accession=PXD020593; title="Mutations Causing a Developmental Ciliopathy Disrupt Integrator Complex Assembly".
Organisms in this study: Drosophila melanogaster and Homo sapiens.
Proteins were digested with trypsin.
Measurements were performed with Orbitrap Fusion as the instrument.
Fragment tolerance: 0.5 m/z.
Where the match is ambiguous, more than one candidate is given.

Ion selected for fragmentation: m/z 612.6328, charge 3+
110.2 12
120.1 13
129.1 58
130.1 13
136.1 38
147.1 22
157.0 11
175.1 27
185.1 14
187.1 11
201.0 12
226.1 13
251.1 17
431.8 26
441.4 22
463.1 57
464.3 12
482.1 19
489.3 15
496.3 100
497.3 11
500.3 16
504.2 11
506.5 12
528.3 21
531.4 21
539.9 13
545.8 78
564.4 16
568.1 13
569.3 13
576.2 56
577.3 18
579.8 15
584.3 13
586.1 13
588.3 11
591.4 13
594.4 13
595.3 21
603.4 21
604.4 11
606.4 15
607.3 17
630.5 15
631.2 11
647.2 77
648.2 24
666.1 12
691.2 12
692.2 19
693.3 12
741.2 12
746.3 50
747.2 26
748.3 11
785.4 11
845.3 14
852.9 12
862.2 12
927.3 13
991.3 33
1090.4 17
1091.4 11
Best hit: LHNSHSADEVVAIGC(+57.02)AR
Assignment confidence: very high, 99%
Mods: carbamidomethylation on C15
Formula: C75H122N26O26S
Mass error: +1.2 ppm
Share of listed intensity explained: 48%
From protein: LD21269p (Dmel\CG7182, Q9VSI1)
Position in protein: 376-392
Taxon: Drosophila melanogaster
Measured neutral mass: 1834.877 Da
Ions assigned: 496.3: b9 2+, 545.8: b10 2+, 647.2: y6, 463.1: y4, 576.2: y5, 746.3: y7, 991.3: b9, 175.1: y1, 431.8: b8 2+, 648.2: y6 13C, 595.3: b11 2+, 577.3: y5 13C, 251.1: b2, 1090.4: b10, 845.3: y8, 464.3: y4 13C, 862.2: y16 2+ or b8, 157.0: y1-H2O, 1091.4: b10 13C